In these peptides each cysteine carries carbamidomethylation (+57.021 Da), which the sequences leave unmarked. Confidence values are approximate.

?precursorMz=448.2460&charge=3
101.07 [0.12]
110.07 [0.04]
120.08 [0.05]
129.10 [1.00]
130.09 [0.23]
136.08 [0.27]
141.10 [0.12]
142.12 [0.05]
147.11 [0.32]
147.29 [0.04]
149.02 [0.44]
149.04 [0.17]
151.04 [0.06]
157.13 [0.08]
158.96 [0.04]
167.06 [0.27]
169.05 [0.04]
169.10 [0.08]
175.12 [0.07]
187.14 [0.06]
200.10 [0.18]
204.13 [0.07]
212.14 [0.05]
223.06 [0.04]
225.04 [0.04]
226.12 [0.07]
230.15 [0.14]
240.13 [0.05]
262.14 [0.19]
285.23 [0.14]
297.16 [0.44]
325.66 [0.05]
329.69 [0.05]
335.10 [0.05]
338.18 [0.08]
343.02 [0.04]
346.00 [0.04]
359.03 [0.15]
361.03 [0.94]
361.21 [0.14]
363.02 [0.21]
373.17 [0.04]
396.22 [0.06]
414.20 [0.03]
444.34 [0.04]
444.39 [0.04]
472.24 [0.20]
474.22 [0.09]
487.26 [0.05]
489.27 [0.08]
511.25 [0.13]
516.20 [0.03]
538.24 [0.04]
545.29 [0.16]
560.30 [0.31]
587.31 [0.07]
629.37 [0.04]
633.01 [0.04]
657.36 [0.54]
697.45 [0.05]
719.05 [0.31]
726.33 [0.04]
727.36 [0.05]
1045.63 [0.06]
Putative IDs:
1. ITKEDVPAQVDK (99%)
PTMs: none
Molecular formula: C58H99N15O21
Theoretical neutral mass: 1341.7140 Da
Precursor mass error: +1.6 ppm
Source protein: Phosphoenolpyruvate-protein phosphotransferase (ptsP, A0A0B7H0V0)
Residues the ladder does not order: I1-D5
Annotation: imm Q (101.07) | y1-H2O (129.10) | y1-NH3 (130.09) | y1 (147.11) | a2 (187.14) | y2 (262.14) | PAQ internal (297.16) | y3 (361.21) | KED internal (373.17) | VPAQ internal (396.22) | AQVD internal (414.20) | y4-NH3 (472.24) | TKED internal (474.22) | y4 (489.27) | PAQVD internal (511.25) | y5 (560.30) | b5 (587.31) | y6 (657.36)

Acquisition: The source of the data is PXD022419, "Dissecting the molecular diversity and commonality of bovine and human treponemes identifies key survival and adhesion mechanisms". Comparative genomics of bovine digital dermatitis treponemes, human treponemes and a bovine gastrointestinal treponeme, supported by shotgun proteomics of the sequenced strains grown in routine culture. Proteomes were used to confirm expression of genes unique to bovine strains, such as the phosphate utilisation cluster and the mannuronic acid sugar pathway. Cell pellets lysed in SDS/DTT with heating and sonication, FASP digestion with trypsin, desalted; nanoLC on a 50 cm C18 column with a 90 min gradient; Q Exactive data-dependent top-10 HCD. The digesting enzyme was trypsin. Instrument | Q Exactive.